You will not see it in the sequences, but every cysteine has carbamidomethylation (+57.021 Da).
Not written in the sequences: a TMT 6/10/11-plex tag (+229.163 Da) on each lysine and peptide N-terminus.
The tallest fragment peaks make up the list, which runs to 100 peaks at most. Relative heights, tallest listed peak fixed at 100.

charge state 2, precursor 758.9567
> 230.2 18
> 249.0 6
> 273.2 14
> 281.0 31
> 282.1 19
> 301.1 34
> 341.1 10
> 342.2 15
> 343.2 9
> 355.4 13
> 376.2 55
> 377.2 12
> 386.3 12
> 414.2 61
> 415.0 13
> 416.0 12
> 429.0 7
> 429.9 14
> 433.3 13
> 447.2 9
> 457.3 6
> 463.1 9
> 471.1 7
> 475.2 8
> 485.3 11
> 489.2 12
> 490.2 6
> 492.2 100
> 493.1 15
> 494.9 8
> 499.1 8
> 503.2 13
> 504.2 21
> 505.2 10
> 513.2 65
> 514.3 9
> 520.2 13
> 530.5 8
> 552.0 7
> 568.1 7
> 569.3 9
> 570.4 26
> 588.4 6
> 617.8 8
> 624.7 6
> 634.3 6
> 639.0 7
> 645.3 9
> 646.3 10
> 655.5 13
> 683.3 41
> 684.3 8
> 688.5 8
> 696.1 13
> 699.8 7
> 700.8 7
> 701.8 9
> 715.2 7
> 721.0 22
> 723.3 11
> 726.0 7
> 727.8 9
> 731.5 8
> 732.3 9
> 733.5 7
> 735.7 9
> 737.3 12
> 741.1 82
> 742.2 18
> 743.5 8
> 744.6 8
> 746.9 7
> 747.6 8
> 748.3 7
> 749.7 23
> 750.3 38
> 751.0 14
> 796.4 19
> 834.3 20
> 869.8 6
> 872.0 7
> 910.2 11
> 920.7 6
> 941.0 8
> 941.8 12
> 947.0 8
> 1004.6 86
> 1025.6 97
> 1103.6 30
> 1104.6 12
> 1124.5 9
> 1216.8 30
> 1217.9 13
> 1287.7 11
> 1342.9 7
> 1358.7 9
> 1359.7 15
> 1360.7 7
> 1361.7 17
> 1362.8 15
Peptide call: ALVGLLNDLFGR, 99%
Mods: only the fixed ones
Elemental formula: C67[13C]4H118N17[15N]O18
Error: +0.8 ppm
Share of listed intensity explained: 46%
Bonds covered: 8 of 11
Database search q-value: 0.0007
Protein match: Adenylate cyclase type 9 (ADCY9, O60503)
Taxon: Homo sapiens
Residues whose order the peaks leave open: N7-D8, L9-G11
Fragment assignments:
273.2  a1
301.1  b1
386.3  a2
414.2  b2
475.2  y4-NH3
485.3  a3
492.2  y4
493.1  y4 13C
513.2  b3
514.3  b3 13C
570.4  b4
655.5  a5
683.3  b5
684.3  b5 13C
750.3  precursor-H2O²⁺
796.4  b6
834.3  y7
1004.6  y9
1025.6  b8
1103.6  y10
1104.6  y10 13C
1216.8  y11
1217.9  y11 13C
1342.9  b11

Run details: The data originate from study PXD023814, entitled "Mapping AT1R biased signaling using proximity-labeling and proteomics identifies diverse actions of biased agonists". The sample material stems from Homo sapiens. Enzymatic digestion was performed using trypsin. Fragmentation mode: CID. MS2 resolution: low (0.5 m/z tolerance).